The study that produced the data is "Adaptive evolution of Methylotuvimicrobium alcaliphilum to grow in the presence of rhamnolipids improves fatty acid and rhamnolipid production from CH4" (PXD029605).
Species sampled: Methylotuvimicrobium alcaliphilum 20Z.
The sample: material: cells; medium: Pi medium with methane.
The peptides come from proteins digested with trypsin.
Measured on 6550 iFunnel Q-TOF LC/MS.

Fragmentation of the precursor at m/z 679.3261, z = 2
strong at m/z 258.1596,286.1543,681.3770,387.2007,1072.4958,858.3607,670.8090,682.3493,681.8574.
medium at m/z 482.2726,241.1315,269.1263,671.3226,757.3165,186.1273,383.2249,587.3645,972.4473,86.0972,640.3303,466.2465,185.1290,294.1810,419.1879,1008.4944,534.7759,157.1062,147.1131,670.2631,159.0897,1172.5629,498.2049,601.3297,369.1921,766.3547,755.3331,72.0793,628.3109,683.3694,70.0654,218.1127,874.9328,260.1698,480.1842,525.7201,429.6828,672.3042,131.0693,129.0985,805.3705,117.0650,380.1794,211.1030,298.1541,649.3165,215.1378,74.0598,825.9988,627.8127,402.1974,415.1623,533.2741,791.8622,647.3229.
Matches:
1. WVTITGSM(+15.99)GDFK (confidence 99%)
Modifications: oxidation on M8; Formula: C61H92N14O19S; Theoretical neutral mass: 1356.6384 Da; Precursor error: -0.5 ppm; Backbone bonds with an ion: 6 of 11; From protein: Particulate methane monooxygenase, B subunit (pmoB, G4SZ64); Position in protein: 156-167; Protein's organism: Methylotuvimicrobium alcaliphilum; Residues the ladder does not order: W1-V2, G6-D10
Peaks accounted for:
mz,ion
72.0793,imm V
74.0598,imm T
86.0972,imm L/I
147.1131,y1
159.0897,imm W
215.1378,internal-TI
258.1596,a2
286.1543,b2
294.1810,y2
369.1921,b3-18
387.2007,b3
429.6828,y8^2
482.2726,b4-18
601.3297,b5
647.3229,p-64^2
670.8090,p-17^2
757.3165,y7
858.3607,y8
1008.4944,y10-64
1072.4958,y10